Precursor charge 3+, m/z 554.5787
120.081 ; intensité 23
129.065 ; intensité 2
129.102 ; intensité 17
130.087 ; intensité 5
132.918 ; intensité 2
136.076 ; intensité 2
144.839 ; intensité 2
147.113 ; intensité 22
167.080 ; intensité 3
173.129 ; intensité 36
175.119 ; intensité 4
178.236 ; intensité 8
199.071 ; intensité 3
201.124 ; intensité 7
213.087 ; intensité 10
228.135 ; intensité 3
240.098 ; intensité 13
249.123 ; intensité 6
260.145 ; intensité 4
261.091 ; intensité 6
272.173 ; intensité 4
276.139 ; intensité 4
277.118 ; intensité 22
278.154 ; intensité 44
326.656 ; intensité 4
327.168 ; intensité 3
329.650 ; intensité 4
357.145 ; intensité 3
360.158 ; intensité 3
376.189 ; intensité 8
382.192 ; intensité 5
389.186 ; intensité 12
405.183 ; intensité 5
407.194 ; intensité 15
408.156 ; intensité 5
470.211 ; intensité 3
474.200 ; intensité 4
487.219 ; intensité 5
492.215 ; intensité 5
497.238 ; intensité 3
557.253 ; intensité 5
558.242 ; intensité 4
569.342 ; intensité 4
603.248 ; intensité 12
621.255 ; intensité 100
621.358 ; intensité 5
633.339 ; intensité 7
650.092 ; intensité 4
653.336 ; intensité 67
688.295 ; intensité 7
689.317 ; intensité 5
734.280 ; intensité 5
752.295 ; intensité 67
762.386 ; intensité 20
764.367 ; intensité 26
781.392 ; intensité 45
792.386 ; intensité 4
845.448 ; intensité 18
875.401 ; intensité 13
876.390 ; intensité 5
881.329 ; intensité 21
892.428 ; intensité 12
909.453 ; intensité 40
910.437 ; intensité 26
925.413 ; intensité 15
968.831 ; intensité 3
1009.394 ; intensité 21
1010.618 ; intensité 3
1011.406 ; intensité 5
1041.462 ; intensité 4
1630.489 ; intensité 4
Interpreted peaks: y1 +K (147.113) | y2 +M (278.154) | y3 +E (407.194) | y5 +VF (653.336) | y5^2 (327.168) | y6 +Q (781.392) | y7 +E (910.437) | y8 +M (1041.462) | b2 +KM(+15.99) (276.139) | b3 +E (405.183) | b4 +S (492.215) | b5 +E (621.255) | b6 +M (752.295) | b7 +E (881.329) | b8 +Q (1009.394) | y1-H2O (129.102) | y1-NH3 (130.087) | y2-H2O (260.145) | y3-H2O (389.186) | y6-NH3 (764.367) | y6-H2O^2 (382.192) | y7-H2O (892.428) | b4-H2O (474.200) | b5-CH4SO (557.253) | b5-H2O (603.248) | b6-CH4SO (688.295) | b6-H2O (734.280) | internal QV (228.135) | internal FE-CO (249.123) | internal EM (261.091) | internal FE (277.118) | internal VFE (376.189) | internal FEM (408.156) | F immonium (120.081)
Sequences that fit:
* KM(+15.99)ESEMEQVFEMK [secure]
Theoretical neutral mass: 1660.7147 Da; Error: -0.2 ppm; Intensity explained: 69%; Cleavages seen: 10 of 12; Neutral mass: 1660.714 Da

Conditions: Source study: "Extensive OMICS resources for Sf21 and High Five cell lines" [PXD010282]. Organisms in this study: Spodoptera frugiperda and Trichoplusia ni. Recorded for this sample: strain: High Five; material: cells; extract: tryptic peptides, high pH reversed-phase prefractionated; method: MaxQuant Andromeda peak list, HCD FTMS. Proteins were subjected to digestion with trypsin. Where isotope peaks gave a fragment's charge, it was converted to its singly charged m/z.